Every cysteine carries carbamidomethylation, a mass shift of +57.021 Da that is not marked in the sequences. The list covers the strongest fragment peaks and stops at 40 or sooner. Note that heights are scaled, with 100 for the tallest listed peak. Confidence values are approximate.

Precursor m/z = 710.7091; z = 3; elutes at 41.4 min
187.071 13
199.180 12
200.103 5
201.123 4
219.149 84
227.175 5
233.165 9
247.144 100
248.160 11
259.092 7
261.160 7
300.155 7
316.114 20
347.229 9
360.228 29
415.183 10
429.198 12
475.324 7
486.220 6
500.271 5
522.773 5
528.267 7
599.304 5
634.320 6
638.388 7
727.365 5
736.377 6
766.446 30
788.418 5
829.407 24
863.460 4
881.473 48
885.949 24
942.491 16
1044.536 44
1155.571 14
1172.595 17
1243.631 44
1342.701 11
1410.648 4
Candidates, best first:
  VFILGEEVAQYN(deam)GAYKVTK - 0.99
PTMs: deamidation on N12
Chemical formula: C99H152N22O30
Intensity explained: 95%
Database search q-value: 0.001
Protein: Pyruvate dehydrogenase E1 component subunit beta, mitochondrial (CTHT_0006350, G0RYE0)
Protein's organism: Chaetomium thermophilum
Assignments:
247.14 b2
219.15 a2
881.47 y8
1044.54 y9
1243.63 y11
766.45 y7
360.23 b3
885.95 y16²⁺
829.41 y15²⁺
316.11 internal-GEE
1172.60 y10
942.49 y17²⁺
1155.57 y10-NH3
187.07 internal-GE
429.20 internal-LGEE
199.18 internal-IL-CO
1342.70 y12
248.16 y2
415.18 internal-GEEV
233.17 internal-FI-CO
347.23 y3
300.16 internal-LGE
261.16 internal-FI
475.32 y4
259.09 internal-EE
638.39 y5
736.38 y13²⁺
727.37 y13-H2O²⁺
227.18 internal-IL
788.42 b7
200.10 internal-AQ
522.77 y9²⁺
201.12 internal-VT
863.46 y8-H2O

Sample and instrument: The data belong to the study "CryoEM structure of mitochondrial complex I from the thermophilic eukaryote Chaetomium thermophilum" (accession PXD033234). The biological source of the sample is Thermochaetoides thermophila. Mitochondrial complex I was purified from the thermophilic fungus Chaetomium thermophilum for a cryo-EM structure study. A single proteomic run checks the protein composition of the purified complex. Sample details: material: purified mitochondrial complex I. The proteins were cleaved with trypsin. Setup: Orbitrap Fusion Lumos, HCD.